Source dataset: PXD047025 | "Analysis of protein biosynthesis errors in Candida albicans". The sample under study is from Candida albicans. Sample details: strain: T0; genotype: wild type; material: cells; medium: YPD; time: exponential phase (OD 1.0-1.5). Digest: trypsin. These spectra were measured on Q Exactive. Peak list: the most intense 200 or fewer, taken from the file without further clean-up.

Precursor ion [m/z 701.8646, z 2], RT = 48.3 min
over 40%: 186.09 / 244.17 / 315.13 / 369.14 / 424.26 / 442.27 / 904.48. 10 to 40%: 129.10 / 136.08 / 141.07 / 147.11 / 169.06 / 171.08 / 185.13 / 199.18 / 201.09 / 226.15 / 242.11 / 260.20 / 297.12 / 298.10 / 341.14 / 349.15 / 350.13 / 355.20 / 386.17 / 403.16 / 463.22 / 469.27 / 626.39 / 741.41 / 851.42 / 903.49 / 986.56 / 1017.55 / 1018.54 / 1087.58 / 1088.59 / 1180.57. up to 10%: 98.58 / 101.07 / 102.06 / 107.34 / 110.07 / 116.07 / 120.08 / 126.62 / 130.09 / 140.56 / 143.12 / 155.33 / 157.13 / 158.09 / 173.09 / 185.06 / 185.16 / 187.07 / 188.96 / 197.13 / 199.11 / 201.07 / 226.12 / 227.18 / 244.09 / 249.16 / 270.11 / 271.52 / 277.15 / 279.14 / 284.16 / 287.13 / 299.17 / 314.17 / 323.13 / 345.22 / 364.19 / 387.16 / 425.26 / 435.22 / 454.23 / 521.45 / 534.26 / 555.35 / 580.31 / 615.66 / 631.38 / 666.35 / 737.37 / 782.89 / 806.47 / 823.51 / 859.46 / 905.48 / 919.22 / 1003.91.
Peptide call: ANEAIYN(deam)AIPTPK - secure, 99%
Modifications: deamidation on N7
Molecular formula: C63H99N15O21
Calculated monoisotopic mass: 1401.7140 Da
Explained intensity: 63%
Bond coverage: 12 of 12
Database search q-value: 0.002
From protein: Mitochondrial thiamine pyrophosphate carrier 1 (MIR1, Q5AP79)
Observed mass: 1401.715 Da
Order not fixed by the main ion series: none
Peak assignments: 147.11 y1; 244.17 y2; 345.22 y3; 442.27 y4; 555.35 y5; 626.39 y6; 741.41 y7; 904.48 y8; 1088.59 y10; 666.35 y12^2+; 186.09 b2; 315.13 b3; 386.17 b4; 129.10 y1-H2O; 130.09 y1-NH3; 226.15 y2-H2O; 424.26 y4-H2O; 169.06 b2-NH3; 297.12 b3-H2O; 298.10 b3-NH3; 369.14 b4-NH3; 158.09 a2; 287.13 a3; 157.13 internal AI-CO; 173.09 internal EA-CO; 185.13 internal AI; 187.07 internal N(deam)A; 199.11 internal PT; 201.09 internal EA; 244.09 internal NE; 249.16 internal IY-CO; 277.15 internal IY; 314.17 internal EAI; 350.13 internal YN(deam)A; 463.22 internal AIYN(deam); 102.06 Imm-E; 136.08 Imm-Y; 425.26 y4-H2O iso1; 905.48 y8 iso1